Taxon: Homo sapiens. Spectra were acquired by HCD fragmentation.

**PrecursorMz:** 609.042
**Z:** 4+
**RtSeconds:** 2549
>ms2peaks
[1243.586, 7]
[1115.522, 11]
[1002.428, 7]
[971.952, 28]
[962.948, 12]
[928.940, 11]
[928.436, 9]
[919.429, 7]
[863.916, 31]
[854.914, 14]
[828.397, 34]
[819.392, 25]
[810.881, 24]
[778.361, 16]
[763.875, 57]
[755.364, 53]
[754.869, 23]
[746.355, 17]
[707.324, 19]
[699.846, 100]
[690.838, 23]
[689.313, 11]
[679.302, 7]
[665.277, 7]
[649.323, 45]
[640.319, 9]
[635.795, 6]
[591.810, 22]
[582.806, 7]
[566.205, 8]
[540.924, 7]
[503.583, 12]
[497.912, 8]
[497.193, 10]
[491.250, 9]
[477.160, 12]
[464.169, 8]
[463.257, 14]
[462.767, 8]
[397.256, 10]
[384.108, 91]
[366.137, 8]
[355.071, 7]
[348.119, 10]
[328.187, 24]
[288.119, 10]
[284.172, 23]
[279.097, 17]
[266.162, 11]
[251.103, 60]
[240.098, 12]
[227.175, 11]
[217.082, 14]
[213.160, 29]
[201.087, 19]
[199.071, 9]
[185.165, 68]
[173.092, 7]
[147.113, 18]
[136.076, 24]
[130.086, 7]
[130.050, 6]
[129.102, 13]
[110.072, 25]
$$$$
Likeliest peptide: IVDYSEAEQTDEELREEIHK
Est. probability: 0.99
Modifications: none
Monoisotopic mass: 2432.1343 Da
Bond coverage: 14 of 19
Source protein: Mitochondrial Rho GTPase 2 (RHOT2, Q8IXI1)
Residues the ladder does not order: I1-V2, L14-E17
Marked peaks:
- H immonium, 110.072
- y1-H2O, 129.102
- y1-NH3, 130.086
- Y immonium, 136.076
- y1, 147.113
- internal-EA-CO, 173.092
- a2, 185.165
- internal-SE-H2O, 199.071
- internal-EA, 201.087
- b2, 213.160
- internal-SE, 217.082
- internal-YS, 251.103
- y2-H2O, 266.162
- internal-DY, 279.097
- y2, 284.172
- internal-SEA, 288.119
- b3, 328.187
- y3, 397.256
- y7++, 462.767
- a4, 463.257
- b4, 491.250
- y9-H2O++, 582.806
- y9++, 591.810
- y10-H2O++, 640.319
- y10++, 649.323
- b6-H2O, 689.313
- y11-H2O++, 690.838
- y11++, 699.846
- b6, 707.324
- y12-H2O++, 754.869
- y12-NH3++, 755.364
- y12++, 763.875
- b7, 778.361
- y13-H2O++, 819.392
- y13++, 828.397
- y14-H2O++, 854.914
- y14++, 863.916
- y15-H2O++, 919.429
- y15++, 928.436
- y15++ 13C, 928.940
- y16-H2O++, 962.948
- y16++, 971.952